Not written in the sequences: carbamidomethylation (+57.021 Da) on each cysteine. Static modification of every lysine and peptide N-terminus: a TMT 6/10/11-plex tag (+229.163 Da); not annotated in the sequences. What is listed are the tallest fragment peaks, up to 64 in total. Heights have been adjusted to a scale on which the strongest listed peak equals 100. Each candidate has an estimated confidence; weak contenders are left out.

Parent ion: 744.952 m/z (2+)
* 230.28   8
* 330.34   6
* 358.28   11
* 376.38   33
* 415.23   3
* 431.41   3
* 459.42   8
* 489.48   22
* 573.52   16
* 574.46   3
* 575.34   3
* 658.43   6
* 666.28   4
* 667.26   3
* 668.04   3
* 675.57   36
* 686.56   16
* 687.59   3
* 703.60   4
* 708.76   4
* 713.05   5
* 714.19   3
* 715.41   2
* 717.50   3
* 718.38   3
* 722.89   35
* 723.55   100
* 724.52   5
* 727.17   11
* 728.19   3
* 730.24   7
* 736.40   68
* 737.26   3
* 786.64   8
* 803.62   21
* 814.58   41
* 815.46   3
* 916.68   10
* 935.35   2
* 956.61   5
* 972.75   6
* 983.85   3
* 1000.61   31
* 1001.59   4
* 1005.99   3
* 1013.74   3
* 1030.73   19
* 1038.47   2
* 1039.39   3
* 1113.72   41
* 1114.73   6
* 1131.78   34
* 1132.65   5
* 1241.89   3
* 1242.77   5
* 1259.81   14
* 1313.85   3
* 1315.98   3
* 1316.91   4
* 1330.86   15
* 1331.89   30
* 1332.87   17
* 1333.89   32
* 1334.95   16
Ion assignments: a1 = 330.34, b1 = 358.28, y1 = 376.38, a2 = 431.41, b2 = 459.42, y2 = 489.48, b3 = 573.52, b3 M+1 = 574.46, y3 = 675.57, b4 = 686.56, b4 M+1 = 687.59, precursor-H2O²⁺ = 736.40, y4-NH3 or a5 = 786.64, y4 = 803.62, b5 = 814.58, b5 M+1 = 815.46, y5 = 916.68, a6 = 972.75, b6 = 1000.61, b6 M+1 = 1001.59, y6-NH3 = 1013.74, y6 = 1030.73, b7 = 1113.72, y7 = 1131.78, y7 M+1 = 1132.65
Match: QTNLQWIK (99%)
Chemical formula: C63[13C]8H115N15[15N]2O17

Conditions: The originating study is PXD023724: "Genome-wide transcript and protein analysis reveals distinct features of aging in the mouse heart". Sampled organism(s): Mus musculus. Sample details: strain: Diversity Outbred; material: heart; mixed in run: 10 mice of ages 6, 12 and 18 months, both sexes. The sample was digested using trypsin. The mass spectrometer used was Orbitrap Fusion, with CID as the fragmentation method. Fragments were measured at unit resolution, so match them within 0.5 m/z.